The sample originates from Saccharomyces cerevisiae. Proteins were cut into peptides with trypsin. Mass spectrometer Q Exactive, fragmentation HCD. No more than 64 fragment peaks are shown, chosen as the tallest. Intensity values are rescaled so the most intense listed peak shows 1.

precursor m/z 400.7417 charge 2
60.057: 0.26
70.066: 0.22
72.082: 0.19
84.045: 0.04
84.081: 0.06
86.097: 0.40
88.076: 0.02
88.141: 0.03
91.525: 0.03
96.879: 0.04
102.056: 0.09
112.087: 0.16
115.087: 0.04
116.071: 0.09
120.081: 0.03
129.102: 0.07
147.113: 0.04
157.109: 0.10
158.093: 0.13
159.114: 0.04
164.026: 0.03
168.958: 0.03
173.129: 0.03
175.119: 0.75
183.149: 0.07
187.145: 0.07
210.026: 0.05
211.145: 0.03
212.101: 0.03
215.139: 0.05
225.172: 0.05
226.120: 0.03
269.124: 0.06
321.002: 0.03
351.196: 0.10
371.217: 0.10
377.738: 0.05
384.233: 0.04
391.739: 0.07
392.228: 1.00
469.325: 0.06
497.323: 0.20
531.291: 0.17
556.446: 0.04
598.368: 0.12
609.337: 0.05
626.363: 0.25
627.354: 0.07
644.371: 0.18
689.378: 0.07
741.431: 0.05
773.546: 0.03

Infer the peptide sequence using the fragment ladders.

Precursor m/z 400.7417, charge 2+, neutral mass 799.469 Da.

y fragments, read from the C-terminus, starting with one water and one proton (19.018):
y1 175.119: +156.101 = R
y(n) 531.291: +356.172 = a gap (residues unknown)
y(n) 644.371: +113.080 = L/I
How far from the last y ion to MH+? 156.11 = R

From the N-terminus, the b series, with one proton (1.007) as its origin:
b(n) 384.233: +383.226 = a gap (residues unknown)
b(n) 497.323: +113.090 = L/I
b(n) 626.363: +129.040 = E
From the final b ion to the full peptide (MH+, water subtracted): 156.10 = R

b 384.233 plus y 531.291 differs from the neutral mass plus two protons by 114.04 = possibly N, or G + G

Result: RL(114.04 Da)LER, incomplete where a mass is shown. Any L could be I.

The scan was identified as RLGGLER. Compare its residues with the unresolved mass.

114.04 Da is GG, whose residues add up to 114.043.
Total: 799.466 Da calculated, 799.469 Da from the precursor.

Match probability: 98%
Interpreted peaks: y1 175.119, y5 531.291, y6 644.371, b4 384.233, b5 497.323, b6 626.363, y1-H2O 157.109, y1-NH3 158.093, y6-NH3 627.354, b6-NH3 609.337, a5 469.325, a6 598.368, precursor-H2O++ 391.739, precursor-NH3++ 392.228, Imm-E-H2O 84.045, Imm-L/I 86.097, Imm-E 102.056, Imm-R-NH3 112.087